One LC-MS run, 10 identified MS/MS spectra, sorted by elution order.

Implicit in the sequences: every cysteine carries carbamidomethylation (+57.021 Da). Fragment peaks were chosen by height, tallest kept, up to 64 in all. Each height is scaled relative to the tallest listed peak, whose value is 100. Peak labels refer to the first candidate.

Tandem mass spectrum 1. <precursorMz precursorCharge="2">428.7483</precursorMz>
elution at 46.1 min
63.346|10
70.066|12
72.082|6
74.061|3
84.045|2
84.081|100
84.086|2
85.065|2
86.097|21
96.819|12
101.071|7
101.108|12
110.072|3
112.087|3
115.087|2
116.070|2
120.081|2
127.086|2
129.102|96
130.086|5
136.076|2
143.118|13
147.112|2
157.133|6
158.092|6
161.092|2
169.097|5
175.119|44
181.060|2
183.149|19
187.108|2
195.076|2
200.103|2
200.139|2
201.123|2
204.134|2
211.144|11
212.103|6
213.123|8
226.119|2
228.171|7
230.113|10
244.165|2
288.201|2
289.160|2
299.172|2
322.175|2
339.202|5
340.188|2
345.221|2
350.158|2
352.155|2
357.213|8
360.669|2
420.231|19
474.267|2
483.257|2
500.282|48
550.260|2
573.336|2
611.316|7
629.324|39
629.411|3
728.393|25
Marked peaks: 175.12: y1, 500.28: y4, 629.32: y5, 728.39: y6, 228.17: b2, 357.21: b3, 158.09: y1-NH3, 483.26: y4-NH3, 611.32: y5-H2O, 211.14: b2-NH3, 339.20: b3-H2O, 340.19: b3-NH3, 101.11: a1, 420.23: precursor-NH3++, 70.07: immonium P, 72.08: immonium V, 84.05: immonium E-H2O, 84.08: immonium K-NH3, 86.10: immonium L/I, 112.09: immonium R-NH3
Best candidate: KVEPLDR, 0.99
Mods: none
Molecular formula: C37H65N11O12
Theoretical neutral mass: 855.4814 Da

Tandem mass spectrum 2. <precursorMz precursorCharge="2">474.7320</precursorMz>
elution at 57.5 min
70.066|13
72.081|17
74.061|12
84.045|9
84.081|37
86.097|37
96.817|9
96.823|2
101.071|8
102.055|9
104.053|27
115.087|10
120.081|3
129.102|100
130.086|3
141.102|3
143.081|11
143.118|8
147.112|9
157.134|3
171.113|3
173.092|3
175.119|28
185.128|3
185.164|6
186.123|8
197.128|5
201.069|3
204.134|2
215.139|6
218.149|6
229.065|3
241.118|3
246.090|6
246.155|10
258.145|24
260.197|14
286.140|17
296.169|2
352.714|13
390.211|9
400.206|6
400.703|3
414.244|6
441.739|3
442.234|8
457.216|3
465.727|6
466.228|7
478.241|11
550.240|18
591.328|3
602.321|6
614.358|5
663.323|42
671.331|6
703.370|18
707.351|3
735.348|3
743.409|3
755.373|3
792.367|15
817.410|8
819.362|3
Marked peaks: 175.12: y1, 246.16: y2, 602.32: y5, 703.37: y6, 817.41: y7, 246.09: b2, 400.21: y7-H2O++, 400.70: y7-NH3++, 229.07: b2-NH3, 465.73: precursor-H2O++, 74.06: immonium T, 84.05: immonium E-H2O, 86.10: immonium L/I, 102.06: immonium E, 104.05: immonium M
Best candidate: MNTENLAR, 0.95
Mods: none
Molecular formula: C37H65N13O14S
Theoretical neutral mass: 947.4495 Da

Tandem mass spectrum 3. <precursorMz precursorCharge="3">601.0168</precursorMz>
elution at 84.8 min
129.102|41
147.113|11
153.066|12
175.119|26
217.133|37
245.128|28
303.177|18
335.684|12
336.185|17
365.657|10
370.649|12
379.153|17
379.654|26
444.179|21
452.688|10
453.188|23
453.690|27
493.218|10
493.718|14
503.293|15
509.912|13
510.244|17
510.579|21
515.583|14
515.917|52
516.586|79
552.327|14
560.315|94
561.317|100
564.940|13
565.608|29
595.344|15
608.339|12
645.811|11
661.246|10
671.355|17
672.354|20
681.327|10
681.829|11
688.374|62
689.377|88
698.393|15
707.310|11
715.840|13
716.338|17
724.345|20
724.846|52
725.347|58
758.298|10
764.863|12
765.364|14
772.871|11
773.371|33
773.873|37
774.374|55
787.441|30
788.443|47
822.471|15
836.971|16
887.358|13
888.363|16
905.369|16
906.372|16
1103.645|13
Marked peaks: 147.11: y1, 608.34: y5, 822.47: y7, 1103.65: y10, 552.33: y10++, 836.97: y16++, 698.39: b7, 129.10: y1-H2O, 595.34: precursor-NH3+++
Best candidate: KGQAGQKPALTIGEFKK, 0.90
Mods: none
Molecular formula: C81H137N23O23
Theoretical neutral mass: 1800.0258 Da

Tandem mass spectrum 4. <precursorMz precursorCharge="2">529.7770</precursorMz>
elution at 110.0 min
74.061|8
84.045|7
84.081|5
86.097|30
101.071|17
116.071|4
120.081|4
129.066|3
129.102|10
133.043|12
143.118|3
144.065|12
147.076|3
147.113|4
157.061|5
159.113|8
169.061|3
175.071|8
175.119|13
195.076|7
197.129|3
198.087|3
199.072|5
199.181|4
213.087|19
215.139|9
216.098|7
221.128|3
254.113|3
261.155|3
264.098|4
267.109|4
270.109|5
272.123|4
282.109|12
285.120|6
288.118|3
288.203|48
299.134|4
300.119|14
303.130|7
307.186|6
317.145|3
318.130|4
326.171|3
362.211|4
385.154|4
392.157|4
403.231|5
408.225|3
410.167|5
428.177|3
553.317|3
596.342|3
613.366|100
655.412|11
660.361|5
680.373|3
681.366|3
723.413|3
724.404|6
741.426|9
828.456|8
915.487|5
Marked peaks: 175.12: y1, 288.20: y2, 403.23: y3, 613.37: y5, 307.19: y5++, 741.43: y6, 828.46: y7, 915.49: y8, 144.07: b1, 318.13: b3, 596.34: y5-NH3, 723.41: y6-H2O, 724.40: y6-NH3, 362.21: y6-H2O++, 213.09: b2-H2O, 300.12: b3-H2O, 428.18: b4-H2O, 116.07: a1, 147.08: internal SS-CO, 157.06: internal SS-H2O, 175.07: internal SS, 198.09: internal SQ-H2O, 216.10: internal SQ, 285.12: internal SSQ-H2O, 303.13: internal SSQ, 326.17: internal PLD, 74.06: immonium T, 84.05: immonium Q-NH3, 86.10: immonium L/I, 101.07: immonium Q
Best candidate: (+42.01)-TSSQPLDLR, 0.99
Mods: acetylation on the N-terminus
Molecular formula: C44H75N13O17
Theoretical neutral mass: 1057.5404 Da

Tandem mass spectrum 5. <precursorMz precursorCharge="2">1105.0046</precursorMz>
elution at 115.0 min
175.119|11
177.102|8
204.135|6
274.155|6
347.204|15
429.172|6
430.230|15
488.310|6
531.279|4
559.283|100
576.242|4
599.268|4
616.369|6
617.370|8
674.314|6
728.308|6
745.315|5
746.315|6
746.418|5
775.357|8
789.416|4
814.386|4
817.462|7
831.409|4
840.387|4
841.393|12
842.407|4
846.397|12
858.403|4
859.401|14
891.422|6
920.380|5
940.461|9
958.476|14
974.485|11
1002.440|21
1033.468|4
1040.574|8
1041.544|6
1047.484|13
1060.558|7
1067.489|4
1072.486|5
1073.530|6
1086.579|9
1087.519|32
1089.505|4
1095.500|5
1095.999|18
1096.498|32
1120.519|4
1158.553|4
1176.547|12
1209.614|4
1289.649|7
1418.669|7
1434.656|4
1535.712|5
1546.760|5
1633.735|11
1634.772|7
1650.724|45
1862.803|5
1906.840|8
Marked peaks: 175.12: y1, 347.20: y3, 559.28: y5, 674.31: y6, 775.36: y7, 846.40: y8, 974.49: y9, 1089.51: y10, 1176.55: y11, 1289.65: y12, 1418.67: y13, 1546.76: y14, 1633.74: y15, 1047.48: y19++, 429.17: b4, 576.24: b5, 920.38: b8, 1033.47: b9, 1434.66: b13, 1535.71: b14, 1650.72: b15, 1862.80: b17, 1072.49: y10-NH3, 1158.55: y11-H2O, 1096.00: precursor-H2O++, 1096.50: precursor-NH3++
Best candidate: DGQQFSQELSDKATDPDTAR, 0.99
Mods: none
Molecular formula: C90H141N27O38
Theoretical neutral mass: 2207.9931 Da

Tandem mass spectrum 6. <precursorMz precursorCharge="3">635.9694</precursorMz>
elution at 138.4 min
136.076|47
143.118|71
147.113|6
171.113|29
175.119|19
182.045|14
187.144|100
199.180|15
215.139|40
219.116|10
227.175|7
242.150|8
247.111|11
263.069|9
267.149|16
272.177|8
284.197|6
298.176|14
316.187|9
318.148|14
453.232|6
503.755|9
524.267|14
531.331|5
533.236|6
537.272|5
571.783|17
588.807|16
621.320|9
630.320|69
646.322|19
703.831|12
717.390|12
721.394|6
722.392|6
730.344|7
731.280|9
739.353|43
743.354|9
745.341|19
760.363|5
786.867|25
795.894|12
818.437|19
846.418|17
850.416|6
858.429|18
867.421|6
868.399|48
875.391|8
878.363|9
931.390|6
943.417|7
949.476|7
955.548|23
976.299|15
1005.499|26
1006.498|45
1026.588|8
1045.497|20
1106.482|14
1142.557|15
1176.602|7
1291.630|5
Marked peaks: 175.12: y1, 630.32: y5, 745.34: y6, 858.43: y7, 1005.50: y8, 1142.56: y9, 571.78: y9++, 621.32: y10++, 743.35: y12++, 786.87: y13++, 868.40: y14++, 171.11: b2, 143.12: a2, 136.08: immonium Y
Best candidate: AVYSEDVHFIDPTQER, 0.99
Mods: none
Molecular formula: C84H124N22O29
Theoretical neutral mass: 1904.8905 Da

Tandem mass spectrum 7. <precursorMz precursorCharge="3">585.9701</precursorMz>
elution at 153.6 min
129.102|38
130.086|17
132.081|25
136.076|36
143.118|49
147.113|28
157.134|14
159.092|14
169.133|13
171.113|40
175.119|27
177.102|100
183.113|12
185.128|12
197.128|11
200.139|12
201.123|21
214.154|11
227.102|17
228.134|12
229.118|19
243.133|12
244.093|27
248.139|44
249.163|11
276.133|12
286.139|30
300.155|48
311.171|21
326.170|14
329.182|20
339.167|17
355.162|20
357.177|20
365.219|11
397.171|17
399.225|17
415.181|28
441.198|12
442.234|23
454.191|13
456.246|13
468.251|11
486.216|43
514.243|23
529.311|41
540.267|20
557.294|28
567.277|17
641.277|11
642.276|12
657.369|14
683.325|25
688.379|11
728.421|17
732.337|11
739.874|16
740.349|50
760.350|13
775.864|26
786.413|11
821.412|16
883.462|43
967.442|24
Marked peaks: 175.12: y1, 529.31: y5, 657.37: y6, 329.18: y6++, 786.41: y7, 883.46: y8, 442.23: y8++, 760.35: b7, 514.24: b5-H2O
Best candidate: EAM(+15.99)LAVEIPEQPGSLR, 0.90
Mods: oxidation on M3
Molecular formula: C75H126N20O26S
Theoretical neutral mass: 1754.8873 Da

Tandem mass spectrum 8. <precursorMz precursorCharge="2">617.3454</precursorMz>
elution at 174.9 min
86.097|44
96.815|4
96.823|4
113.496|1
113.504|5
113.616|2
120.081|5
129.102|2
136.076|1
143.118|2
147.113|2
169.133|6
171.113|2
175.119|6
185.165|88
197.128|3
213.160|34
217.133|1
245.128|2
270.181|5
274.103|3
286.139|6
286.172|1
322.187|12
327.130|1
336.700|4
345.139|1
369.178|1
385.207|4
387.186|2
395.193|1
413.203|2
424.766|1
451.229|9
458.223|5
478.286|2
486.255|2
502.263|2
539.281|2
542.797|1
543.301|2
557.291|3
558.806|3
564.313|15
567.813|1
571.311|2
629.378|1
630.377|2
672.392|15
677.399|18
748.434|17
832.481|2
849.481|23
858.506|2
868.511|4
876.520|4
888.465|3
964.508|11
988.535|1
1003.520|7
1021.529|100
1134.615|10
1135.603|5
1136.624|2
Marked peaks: 175.12: y1, 322.19: y2, 451.23: y3, 564.31: y4, 677.40: y5, 748.43: y6, 849.48: y7, 964.51: y8, 1021.53: y9, 1134.62: y10, 567.81: y10++, 213.16: b2, 270.18: b3, 385.21: b4, 486.26: b5, 557.29: b6, 1003.52: y9-H2O, 502.26: y9-H2O++, 558.81: y10-H2O++, 539.28: b6-H2O, 185.17: a2, 143.12: internal LG-CO, 171.11: internal LG, 274.10: internal GDT, 286.14: internal LGD, 345.14: internal GDTA, 387.19: internal LGDT, 86.10: immonium L/I, 120.08: immonium F
Best candidate: VLGDTALLEFR, 0.99
Mods: none
Molecular formula: C56H92N14O17
Theoretical neutral mass: 1232.6765 Da

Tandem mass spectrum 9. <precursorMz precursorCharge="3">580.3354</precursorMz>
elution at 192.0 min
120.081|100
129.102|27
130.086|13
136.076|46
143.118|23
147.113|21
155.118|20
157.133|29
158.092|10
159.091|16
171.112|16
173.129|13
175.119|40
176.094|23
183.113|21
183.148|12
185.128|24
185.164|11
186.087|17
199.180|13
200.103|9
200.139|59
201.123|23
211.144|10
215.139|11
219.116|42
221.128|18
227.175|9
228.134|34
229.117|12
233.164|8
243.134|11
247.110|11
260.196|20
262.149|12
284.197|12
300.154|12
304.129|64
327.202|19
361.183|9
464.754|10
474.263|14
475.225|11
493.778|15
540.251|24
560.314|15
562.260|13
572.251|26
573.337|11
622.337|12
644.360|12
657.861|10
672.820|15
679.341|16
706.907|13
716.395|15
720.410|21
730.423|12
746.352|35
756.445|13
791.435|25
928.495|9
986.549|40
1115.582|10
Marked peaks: 147.11: y1, 260.20: y2, 986.55: y9, 493.78: y9++, 1115.58: y10, 706.91: y13++, 228.13: b2, 327.20: b3, 129.10: y1-H2O, 130.09: y1-NH3, 200.14: a2
Best candidate: NLVALLEPTLKDGDLK, 0.90
Mods: none
Molecular formula: C78H135N19O25
Theoretical neutral mass: 1737.9877 Da

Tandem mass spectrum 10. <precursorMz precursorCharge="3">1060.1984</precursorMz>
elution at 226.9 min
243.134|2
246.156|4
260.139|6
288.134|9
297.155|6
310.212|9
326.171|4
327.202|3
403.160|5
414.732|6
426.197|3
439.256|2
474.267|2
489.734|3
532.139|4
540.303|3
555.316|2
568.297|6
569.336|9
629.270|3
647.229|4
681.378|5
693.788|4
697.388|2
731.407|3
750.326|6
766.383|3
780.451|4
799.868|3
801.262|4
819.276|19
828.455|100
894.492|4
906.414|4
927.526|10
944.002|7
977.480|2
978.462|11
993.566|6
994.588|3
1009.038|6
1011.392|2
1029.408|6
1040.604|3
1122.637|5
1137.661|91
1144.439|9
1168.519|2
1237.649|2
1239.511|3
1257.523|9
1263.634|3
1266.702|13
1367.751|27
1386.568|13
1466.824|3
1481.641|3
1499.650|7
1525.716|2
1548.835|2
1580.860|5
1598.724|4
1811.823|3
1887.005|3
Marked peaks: 246.16: y2, 474.27: y4, 731.41: y7, 828.46: y8, 414.73: y8++, 927.53: y9, 1040.60: y10, 1137.66: y11, 569.34: y11++, 1266.70: y12, 1367.75: y13, 1466.82: y14, 1580.86: y15, 288.13: b2, 403.16: b3, 647.23: b5, 819.28: b7, 1029.41: b9, 1144.44: b10, 1257.52: b11, 1386.57: b12, 1499.65: b13, 1598.72: b14, 1811.82: b16, 801.26: b7-H2O, 1239.51: b11-H2O, 1481.64: b13-H2O, 260.14: a2, 243.13: internal IE, 310.21: internal PLV, 326.17: internal DPL, 327.20: internal IVN, 439.26: internal PLDI, 568.30: internal PLDIE, 681.38: internal PLDIEI
Best candidate: TWDEDGDPLDIEIVNVTEPLVPGSIVEAR, 0.99
Mods: none
Molecular formula: C140H220N34O50
Theoretical neutral mass: 3177.5718 Da

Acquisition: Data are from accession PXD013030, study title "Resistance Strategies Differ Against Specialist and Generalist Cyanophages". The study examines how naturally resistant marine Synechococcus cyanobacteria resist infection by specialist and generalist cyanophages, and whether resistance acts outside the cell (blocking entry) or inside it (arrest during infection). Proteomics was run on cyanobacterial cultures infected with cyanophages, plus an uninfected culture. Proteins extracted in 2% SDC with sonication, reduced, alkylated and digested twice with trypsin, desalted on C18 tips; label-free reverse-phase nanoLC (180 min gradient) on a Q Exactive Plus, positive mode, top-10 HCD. The sample: organism: Synechococcus; treatment: uninfected. The proteins had been digested by trypsin. Frag. method: HCD.